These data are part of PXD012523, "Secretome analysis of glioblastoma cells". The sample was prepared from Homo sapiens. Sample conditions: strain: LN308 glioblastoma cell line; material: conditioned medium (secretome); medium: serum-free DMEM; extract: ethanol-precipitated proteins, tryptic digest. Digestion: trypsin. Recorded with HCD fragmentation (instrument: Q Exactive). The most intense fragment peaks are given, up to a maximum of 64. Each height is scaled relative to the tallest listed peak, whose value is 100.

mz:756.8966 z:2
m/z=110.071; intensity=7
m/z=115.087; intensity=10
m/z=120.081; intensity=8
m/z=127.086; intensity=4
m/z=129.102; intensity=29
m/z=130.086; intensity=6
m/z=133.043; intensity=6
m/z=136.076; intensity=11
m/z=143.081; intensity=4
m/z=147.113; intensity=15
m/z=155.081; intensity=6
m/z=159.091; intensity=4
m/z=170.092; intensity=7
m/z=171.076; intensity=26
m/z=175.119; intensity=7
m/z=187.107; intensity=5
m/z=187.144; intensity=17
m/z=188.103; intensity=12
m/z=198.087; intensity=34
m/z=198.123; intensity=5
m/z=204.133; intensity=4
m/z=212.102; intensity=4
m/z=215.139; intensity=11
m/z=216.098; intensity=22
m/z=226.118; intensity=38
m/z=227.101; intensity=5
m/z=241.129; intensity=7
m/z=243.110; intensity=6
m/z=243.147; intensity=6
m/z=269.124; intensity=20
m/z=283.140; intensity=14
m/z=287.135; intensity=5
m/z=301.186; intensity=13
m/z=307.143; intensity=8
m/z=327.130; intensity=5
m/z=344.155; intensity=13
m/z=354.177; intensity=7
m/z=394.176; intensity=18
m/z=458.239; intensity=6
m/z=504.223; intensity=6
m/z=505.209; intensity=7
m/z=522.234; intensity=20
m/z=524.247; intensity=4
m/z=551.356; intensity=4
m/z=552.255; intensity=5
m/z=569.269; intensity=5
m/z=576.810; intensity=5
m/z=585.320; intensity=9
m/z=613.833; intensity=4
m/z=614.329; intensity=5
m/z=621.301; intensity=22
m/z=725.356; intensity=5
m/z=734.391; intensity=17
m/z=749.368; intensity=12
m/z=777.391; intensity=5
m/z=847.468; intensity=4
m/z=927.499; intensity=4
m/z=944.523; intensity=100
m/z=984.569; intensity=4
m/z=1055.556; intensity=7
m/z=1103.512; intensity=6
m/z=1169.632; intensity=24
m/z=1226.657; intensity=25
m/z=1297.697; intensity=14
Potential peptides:
#1 [Carbamidomethyl]-ASAGPQPLLVQSC[Carbamidomethyl]K, 65%
Neutral mass: 1511.779 Da
Peak annotations: internal-GP-28 127.09; y1-18 129.10; y1-17 130.09; immonium C(cam) 133.04; y1 147.11; internal-GP 155.08; a2 188.10; b2-18 198.09; internal-PQ-28 198.12; b2 216.10; internal-PQ 226.12; b3-18 269.12; internal-GPQ 283.14; b3 287.14; y2 307.14; b4 344.16; internal-AGPQ 354.18; y3 394.18; y4-18 504.22; y4-17 505.21; y4 522.23; internal-PLLVQ 551.36; b6 569.27; y10-17^2 576.81; y10^2 585.32; y11^2 613.83; y5 621.30; y6 734.39; y7 847.47; y8-17 927.50; y8 944.52; y9-17 1055.56; y10 1169.63; y11 1226.66; y12 1297.70